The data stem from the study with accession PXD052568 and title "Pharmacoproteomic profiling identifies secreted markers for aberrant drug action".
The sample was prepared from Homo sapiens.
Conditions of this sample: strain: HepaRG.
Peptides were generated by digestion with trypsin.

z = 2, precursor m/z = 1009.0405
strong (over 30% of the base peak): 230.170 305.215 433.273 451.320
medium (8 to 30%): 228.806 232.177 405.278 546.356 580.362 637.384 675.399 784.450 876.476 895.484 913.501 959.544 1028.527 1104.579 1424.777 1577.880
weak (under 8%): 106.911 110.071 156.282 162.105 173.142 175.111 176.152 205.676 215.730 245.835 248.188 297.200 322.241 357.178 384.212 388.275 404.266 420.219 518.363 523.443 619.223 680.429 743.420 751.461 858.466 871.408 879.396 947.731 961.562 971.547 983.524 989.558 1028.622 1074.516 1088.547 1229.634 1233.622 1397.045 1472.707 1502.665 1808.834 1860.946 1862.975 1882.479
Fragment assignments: 305.215 is cleaved tag, 357.178 is internal LEN, 405.278 is a1, 433.273 is b1, 451.320 is y1, 518.363 is a2, 546.356 is b2, 580.362 is y2, 637.384 is y3, 675.399 is b3, 784.450 is y4, 858.466 is b5-H2O, 876.476 is b5, 895.484 is y5-H2O, 913.501 is y5, 961.562 is a6, 971.547 is b6-H2O, 989.558 is b6, 1028.527 is y6, 1104.579 is b7, 1233.622 is b8
Putative peptide: [TMTpro]-QLENSLN[Deamidated]EFGEK[TMTpro], firm, 99%
Mods: a TMTpro tag on the N-terminus, deamidation on N7 and a TMTpro tag on K12 | Theoretical neutral mass: 2016.0661 Da | Precursor mass error: +0.2 ppm | Bonds covered: 10 of 11 | Protein match: Threonine--tRNA ligase 1, cytoplasmic (TARS1, P26639) | Neutral mass: 2016.066 Da